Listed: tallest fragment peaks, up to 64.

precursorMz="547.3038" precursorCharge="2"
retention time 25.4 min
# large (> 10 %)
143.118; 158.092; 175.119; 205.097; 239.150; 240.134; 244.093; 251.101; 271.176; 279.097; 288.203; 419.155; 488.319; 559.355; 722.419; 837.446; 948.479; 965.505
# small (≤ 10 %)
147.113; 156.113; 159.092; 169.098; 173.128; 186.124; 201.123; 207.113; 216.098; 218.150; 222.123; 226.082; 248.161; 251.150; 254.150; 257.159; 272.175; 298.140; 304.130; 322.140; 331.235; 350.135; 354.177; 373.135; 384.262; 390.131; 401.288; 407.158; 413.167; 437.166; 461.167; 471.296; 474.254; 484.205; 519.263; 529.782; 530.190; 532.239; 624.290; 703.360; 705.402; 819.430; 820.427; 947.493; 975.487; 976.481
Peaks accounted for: y1+ 175.119; y2+ 288.203; y3+ 401.288; y4+ 488.319; y5+ 559.355; y6+ 722.419; y7+ 837.446; y8+ 965.505; b2+ 257.159; y1-NH3+ 158.092; y2-NH3+ 271.176; y3-NH3+ 384.262; y4-NH3+ 471.296; y7-H2O+ 819.430; y7-NH3+ 820.427; y8-H2O+ 947.493; y8-NH3+ 948.479; y8-H2O++ 474.254; b2-H2O+ 239.150; b2-NH3+ 240.134; b3-H2O+ 354.177; int(SI-CO) 173.128; int(SI) 201.123; int(QD-CO) 216.098; int(QD) 244.093; int(DY-CO) 251.101; int(DY) 279.097; int(YAS-H2O) 304.130; int(YAS) 322.140; int(DYA) 350.135; int(QDY) 407.158; int(DYAS) 437.166
Potential peptides: {"KQDYASILR": "high, 99%"}
PTMs: none; Formula: C48H80N14O15; Error: +0.3 ppm; From protein: Elongation factor 1-gamma 1 (MMYC01_204766, A0A175W7C5); Location: 87-95; Precursor neutral mass: 1092.593 Da; Stretches of unproven order: none

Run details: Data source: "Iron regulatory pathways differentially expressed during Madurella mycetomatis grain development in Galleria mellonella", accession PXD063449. The sample comes from Madurella mycetomatis. Madurella mycetomatis grain formation was studied in a Galleria mellonella larval infection model by transcriptomics. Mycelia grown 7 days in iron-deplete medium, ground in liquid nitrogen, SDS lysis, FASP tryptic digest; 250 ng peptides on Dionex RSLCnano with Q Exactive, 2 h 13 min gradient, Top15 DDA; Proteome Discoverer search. The sample: strain: MM55; material: mycelia; treatment: iron limitation; time: 7 days; medium: iron-deplete yeast nitrogen base with glucose and glutamine, pH 6.5; extract: SDS lysate, FASP tryptic digest. The proteins had been digested by trypsin. Data were collected with HCD fragmentation on Q Exactive.